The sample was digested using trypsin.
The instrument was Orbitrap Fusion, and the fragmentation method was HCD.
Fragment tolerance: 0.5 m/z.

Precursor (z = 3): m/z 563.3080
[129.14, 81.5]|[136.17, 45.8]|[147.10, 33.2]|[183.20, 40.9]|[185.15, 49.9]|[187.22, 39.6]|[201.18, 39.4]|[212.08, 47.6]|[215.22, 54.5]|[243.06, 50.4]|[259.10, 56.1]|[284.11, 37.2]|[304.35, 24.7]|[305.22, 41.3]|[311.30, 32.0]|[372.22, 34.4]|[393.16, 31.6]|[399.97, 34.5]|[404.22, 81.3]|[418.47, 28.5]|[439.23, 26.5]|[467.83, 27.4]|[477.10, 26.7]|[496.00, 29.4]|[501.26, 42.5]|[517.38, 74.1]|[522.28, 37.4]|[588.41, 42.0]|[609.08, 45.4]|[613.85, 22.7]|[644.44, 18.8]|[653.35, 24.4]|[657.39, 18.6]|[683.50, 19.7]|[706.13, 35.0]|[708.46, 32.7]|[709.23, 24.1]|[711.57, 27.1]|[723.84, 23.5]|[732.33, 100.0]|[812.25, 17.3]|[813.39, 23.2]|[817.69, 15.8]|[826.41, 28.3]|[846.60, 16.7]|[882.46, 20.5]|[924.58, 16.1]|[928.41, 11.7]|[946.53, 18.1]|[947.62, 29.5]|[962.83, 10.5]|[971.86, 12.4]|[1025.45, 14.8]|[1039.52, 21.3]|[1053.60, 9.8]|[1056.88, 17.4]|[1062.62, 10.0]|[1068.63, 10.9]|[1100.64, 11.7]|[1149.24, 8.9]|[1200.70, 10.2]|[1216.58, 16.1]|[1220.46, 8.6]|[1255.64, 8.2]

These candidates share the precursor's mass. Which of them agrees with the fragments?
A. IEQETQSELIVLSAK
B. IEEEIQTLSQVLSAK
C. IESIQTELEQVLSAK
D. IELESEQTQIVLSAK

IEEEIQTLSQVLSAK, listed as B. Matched fragment ions of the b and y series: 8 for A, 12 for B, 7 for C and 7 for D.

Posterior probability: 99%
Annotated peaks: 129.14 -> y1-H2O; 147.10 -> y1; 201.18 -> y2-NH3; 215.22 -> a2; 243.06 -> b2; 305.22 -> y3; 372.22 -> b3; 501.26 -> b4; 517.38 -> y5; 522.28 -> b9 2+; 683.50 -> b12-H2O 2+; 723.84 -> y13 2+; 732.33 -> y7; 826.41 -> b7-NH3; 946.53 -> y9